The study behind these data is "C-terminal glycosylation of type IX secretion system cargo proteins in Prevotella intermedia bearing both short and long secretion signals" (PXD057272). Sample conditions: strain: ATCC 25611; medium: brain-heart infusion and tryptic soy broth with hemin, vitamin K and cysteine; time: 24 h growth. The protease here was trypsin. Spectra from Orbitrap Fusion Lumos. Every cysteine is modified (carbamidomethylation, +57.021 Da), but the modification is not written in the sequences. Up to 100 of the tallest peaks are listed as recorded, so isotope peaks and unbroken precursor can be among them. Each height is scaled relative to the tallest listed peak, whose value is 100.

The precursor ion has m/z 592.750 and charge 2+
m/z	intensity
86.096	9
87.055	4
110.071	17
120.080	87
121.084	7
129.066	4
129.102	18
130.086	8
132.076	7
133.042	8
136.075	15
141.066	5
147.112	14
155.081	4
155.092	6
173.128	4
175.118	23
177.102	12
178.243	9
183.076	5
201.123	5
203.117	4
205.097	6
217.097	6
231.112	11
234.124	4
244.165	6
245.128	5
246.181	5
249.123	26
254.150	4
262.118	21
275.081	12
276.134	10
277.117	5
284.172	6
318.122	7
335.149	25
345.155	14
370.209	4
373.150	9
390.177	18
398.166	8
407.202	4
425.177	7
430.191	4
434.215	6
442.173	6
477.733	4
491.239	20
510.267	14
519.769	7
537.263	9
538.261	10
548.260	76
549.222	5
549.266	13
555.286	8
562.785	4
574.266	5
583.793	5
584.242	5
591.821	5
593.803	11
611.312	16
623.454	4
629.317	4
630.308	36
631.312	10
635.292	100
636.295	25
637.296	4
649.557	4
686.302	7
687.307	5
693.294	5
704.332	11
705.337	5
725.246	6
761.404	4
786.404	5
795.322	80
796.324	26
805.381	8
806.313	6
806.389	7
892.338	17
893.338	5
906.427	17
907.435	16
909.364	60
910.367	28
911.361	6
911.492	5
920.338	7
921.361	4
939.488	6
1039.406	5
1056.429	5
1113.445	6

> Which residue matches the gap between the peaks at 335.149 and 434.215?
A difference of 99.066 is observed; it matches valine (V), residue mass 99.068.

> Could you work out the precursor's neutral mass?
1183.485 Da, obtained as 2 × (m/z − 1.00728).

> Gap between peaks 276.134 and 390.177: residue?
Difference 114.043, in line with asparagine (N) (residue mass 114.043).

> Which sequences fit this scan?
AGFNCSGGVCR, 99%

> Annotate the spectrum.
87.055 imm N
120.080 imm F
121.084 imm F M+1
129.066 b2
133.042 imm C(cam)
175.118 y1
177.102 int(GF-CO)
205.097 int(GF)
234.124 int(FN-CO)
262.118 int(FN)
275.081 int(NC)
276.134 b3
318.122 y2-NH3
335.149 y2
373.150 b4-NH3
390.177 b4
398.166 y7++
434.215 y3
491.239 y4
548.260 y5
549.266 y5 M+1
584.242 p-NH3++
635.292 y6
636.295 y6 M+1
637.296 y6 M+2
795.322 y7
796.324 y7 M+1
892.338 y8-NH3
893.338 y8-NH3 M+1
909.364 y8
910.367 y8 M+1
1039.406 y9-NH3
1056.429 y9
1113.445 y10

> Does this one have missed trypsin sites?
None were missed.